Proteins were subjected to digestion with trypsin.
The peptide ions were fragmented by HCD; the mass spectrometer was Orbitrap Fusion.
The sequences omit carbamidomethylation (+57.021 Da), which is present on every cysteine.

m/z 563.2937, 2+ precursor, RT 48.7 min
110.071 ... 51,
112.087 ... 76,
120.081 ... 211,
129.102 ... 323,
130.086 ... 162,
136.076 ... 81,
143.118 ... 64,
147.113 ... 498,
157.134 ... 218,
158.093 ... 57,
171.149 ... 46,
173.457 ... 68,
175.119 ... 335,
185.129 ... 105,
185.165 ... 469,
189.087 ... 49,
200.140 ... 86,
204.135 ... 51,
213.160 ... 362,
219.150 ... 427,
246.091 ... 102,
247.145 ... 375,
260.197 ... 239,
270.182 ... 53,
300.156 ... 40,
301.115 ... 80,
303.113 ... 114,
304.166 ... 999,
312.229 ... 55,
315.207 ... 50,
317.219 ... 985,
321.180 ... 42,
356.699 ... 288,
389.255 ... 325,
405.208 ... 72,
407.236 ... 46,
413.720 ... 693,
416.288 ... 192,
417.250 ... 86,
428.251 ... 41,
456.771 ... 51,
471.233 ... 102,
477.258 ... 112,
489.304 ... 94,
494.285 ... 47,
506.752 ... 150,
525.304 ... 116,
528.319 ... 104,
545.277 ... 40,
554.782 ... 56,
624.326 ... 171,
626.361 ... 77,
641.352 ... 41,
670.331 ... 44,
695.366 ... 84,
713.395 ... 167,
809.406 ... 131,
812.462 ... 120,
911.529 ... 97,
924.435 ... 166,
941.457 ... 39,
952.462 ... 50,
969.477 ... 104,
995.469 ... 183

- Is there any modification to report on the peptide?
  None to report.

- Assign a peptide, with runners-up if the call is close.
  IADNAFYRR
Assignment confidence: 99%

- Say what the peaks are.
  y6++ (413.720) | y1 (175.119) | y5++ (356.699) | a2 (157.134) | imm. F (120.081) | y8-NH3 (995.469) | y4-NH3 (624.326) | y7-NH3 (924.435) | y8++ (506.752) | y6-NH3 (809.406) | y3-NH3 (477.258) | b2 (185.129) | y7++ (471.233) | y5-NH3 (695.366) | imm. Y (136.076) | internal-ADN (301.115) | imm. R-NH3 (112.087) | y6-NH3++ (405.208) | y1-NH3 (158.093) | prec-NH3++ (554.782) | y3 (494.285) | y4++ (321.180) | y4 (641.352) | b3 (300.156) | y7 (941.457)
Likely co-fragmented peptide: VLVVSHGATLK, 2+, precursor 562.35. Ions: y1 (147.113) | b2 (213.160) | y2 (260.197) | b3 (312.229) | y5 (489.304) | y6 (626.361) | y7 (713.395) | y8 (812.462) | y9 (911.529)